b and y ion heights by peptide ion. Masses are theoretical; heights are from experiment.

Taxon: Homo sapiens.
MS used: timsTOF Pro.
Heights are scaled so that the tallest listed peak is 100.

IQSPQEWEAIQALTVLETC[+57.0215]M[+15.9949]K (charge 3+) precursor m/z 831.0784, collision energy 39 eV
(655.3282 100.0) = y11++;
(554.2933 91.7) = b5;
(683.3359 89.2) = b6;
(797.3532 79.2) = y6;
(997.4693 78.4) = y8;
(684.2691 75.0) = y5;
(399.1802 71.6) = y6++;
(426.2347 65.0) = b4;
(998.4578 58.3) = b8;
(1181.5905 57.5) = y10;
(242.1499 56.7) = b2;
(555.2266 53.3) = y4;
(591.2989 53.3) = y10++;
(329.1819 45.0) = b3;
(1069.4949 40.0) = b9;
(1381.6747 39.2) = b12;
(896.4216 38.3) = y7;
(1082.0266 35.8) = y18++;
(869.4152 35.0) = b7;
(1125.5427 30.8) = y19++;
(1422.7332 30.0) = y12;
(454.1789 29.2) = y3;
(1182.5790 21.7) = b10;
(1309.6490 21.7) = y11;
(1110.5533 20.8) = y9

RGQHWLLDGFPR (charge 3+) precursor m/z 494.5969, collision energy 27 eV
(479.2473 100.0) = b4;
(476.2616 59.1) = y4;
(704.3726 56.2) = y6;
(591.2885 53.4) = y5;
(342.1884 42.3) = b3;
(333.1670 41.6) = b5++;
(503.7645 40.9) = b8++;
(389.7090 28.3) = b6++;
(446.2510 28.3) = b7++;
(1063.5432 24.4) = b9;
(665.3267 20.8) = b5;
(817.4567 20.8) = y7;
(1003.5359 19.7) = y8;
(272.1717 16.8) = y2;
(1006.5217 15.8) = b8;
(778.4107 11.1) = b6;
(532.2752 10.0) = b9++

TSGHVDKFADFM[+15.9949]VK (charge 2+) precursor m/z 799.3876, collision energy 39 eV
(383.1674 100.0) = b4;
(597.2627 76.2) = b6;
(482.2358 71.4) = b5;
(725.3577 70.4) = b7;
(873.4175 60.8) = y7;
(540.2850 47.1) = y4;
(1058.4901 40.7) = b10;
(1215.6078 33.9) = y10;
(393.2166 31.2) = y3;
(726.3491 30.7) = y6;
(872.4261 27.5) = b8;
(1205.5586 22.8) = b11;
(655.3120 22.2) = y5;
(943.4632 21.7) = b9;
(1496.7202 16.9) = y13;
(1116.5394 14.3) = y9;
(1451.6624 13.2) = b13;
(1001.5125 12.2) = y8;
(1352.5940 5.3) = b12

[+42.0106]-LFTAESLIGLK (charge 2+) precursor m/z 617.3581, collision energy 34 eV
(830.4982 100.0) = y8;
(430.3024 92.0) = y4;
(404.2180 75.0) = b3;
(759.4611 75.0) = y7;
(303.1703 65.0) = b2;
(260.1969 64.0) = y2;
(931.5459 59.0) = y9;
(317.2183 48.0) = y3;
(630.4185 45.0) = y6;
(1078.6143 37.0) = y10;
(475.2551 35.0) = b4;
(543.3865 26.0) = y5

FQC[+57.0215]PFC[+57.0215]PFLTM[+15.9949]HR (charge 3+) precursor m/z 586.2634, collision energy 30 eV
(673.3450 100.0) = y5;
(560.2609 89.6) = y4;
(459.2367 62.1) = y7++;
(533.2177 62.1) = b4;
(1084.4379 54.0) = b8;
(436.1649 52.9) = b3;
(680.2861 51.7) = b5;
(840.3168 51.7) = b6;
(917.4662 49.4) = y7;
(459.2133 48.3) = y3;
(276.1343 27.6) = b2;
(820.4134 25.3) = y6;
(661.3126 23.0) = y10++

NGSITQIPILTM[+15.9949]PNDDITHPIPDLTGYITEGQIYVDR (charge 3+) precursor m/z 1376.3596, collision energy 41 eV
(714.3781 100.0) = b7;
(1138.6466 66.4) = b11;
(372.1878 64.6) = b4;
(473.2354 45.7) = b5;
(601.2940 39.6) = b6;
(811.4308 8.6) = b8